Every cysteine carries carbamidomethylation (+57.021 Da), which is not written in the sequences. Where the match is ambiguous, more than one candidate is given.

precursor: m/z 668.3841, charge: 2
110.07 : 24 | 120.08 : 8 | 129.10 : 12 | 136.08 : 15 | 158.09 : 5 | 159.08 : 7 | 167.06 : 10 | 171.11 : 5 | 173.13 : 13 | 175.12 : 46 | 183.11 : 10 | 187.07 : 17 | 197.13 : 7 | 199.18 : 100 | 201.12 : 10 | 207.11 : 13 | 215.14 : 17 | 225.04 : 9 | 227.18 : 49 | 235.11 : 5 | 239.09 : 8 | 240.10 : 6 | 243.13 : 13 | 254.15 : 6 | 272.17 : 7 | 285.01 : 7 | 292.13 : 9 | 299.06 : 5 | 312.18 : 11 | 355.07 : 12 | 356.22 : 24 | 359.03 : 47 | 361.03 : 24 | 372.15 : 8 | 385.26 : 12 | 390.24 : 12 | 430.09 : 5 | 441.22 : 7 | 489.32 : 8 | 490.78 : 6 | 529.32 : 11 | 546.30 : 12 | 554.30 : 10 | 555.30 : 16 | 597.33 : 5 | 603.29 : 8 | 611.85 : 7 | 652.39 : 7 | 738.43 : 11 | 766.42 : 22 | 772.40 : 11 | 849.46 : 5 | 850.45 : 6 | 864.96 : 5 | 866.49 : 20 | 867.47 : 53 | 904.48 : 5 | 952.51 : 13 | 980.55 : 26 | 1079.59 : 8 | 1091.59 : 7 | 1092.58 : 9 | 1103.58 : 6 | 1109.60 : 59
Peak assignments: Y immonium = 136.08 | y1-NH3 = 158.09 | y1 = 175.12 | internal LT-H2O = 197.13 | a2 = 199.18 | internal LT = 215.14 | b2 = 227.18 | internal IE = 243.13 | b3 = 356.22 | y3 = 390.24 | y4 = 489.32 | y8(2+) = 490.78 | y9-H2O(2+) = 546.30 | y9(2+) = 555.30 | y10(2+) = 611.85 | y6 = 766.42 | y7-H2O = 849.46 | y7-NH3 = 850.45 | y7 = 867.47 | y8 = 980.55 | y9-H2O = 1091.59 | y9-NH3 = 1092.58 | y9 = 1109.60
Proposed sequence: LIELTNYVSKR
Match confidence: confident
Runners-up: none in contention
PTMs: none
Calculated monoisotopic mass: 1334.7558 Da
Precursor error: -1.6 ppm
Intensity explained: 55%
Bonds covered: 8 of 10
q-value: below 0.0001
Protein match: Leucine--tRNA ligase (leuS, Q0RCJ1)
Protein's organism: Frankia alni
Observed mass: 1334.754 Da
Likely also present: DAAGGVQAIIEHR, 2+, precursor 668.85. Ions: b2 = 187.07 | y2 = 312.18 | b5 = 372.15 | y3 = 441.22 | y6 = 738.43 | y7 = 866.49 | y10 = 1079.59

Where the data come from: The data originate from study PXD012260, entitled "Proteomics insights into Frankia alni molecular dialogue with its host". This sample is of Frankia alni ACN14a origin. Protease used: trypsin. Analysis was carried out on Q Exactive.